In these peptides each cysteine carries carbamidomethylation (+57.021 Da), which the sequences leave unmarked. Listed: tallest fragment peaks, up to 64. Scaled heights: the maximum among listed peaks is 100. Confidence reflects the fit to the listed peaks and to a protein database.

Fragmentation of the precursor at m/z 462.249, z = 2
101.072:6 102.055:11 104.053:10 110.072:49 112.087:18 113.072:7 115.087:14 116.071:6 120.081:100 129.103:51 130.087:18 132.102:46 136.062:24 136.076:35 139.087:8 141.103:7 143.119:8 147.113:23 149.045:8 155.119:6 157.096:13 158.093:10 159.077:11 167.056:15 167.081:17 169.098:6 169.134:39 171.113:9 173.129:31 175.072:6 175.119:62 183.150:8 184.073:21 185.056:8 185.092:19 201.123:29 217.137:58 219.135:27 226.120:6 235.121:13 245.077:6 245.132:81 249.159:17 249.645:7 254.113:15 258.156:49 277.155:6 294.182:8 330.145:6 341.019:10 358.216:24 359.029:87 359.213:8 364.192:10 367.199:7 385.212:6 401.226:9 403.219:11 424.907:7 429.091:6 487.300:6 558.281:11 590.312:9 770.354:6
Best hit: IMLYPSSI
Estimated confidence: high
Modified residues: none
Molecular formula: C43H70N8O12S
Intensity explained: 26%
Backbone bonds with an ion: 5 of 7
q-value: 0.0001
Protein: 60S ribosomal protein L33 (NCU09109, Q7S156)
Taxon: Neurospora crassa
Peak annotations:
ion	m/z
y(1)	132.102
y(2)	219.135
y(4)	403.219
b(2)	245.132
b(3)	358.216
y(2)-H2O	201.123
y(4)-H2O	385.212
a(2)	217.137
immonium M	104.053
immonium Y	136.076

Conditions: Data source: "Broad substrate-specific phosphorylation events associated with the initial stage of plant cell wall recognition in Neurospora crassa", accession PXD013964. Sample from Neurospora crassa. The sample: strain: FGSC 2489; genotype: wild type; medium: Vogel's salts, pre-grown on 2% sucrose; treatment: cellobiose; dose: 0.5%; time: 2 minute; extract: IMAC phosphopeptide enrichment. The digest was prepared with trypsin. The spectra were recorded on Q Exactive.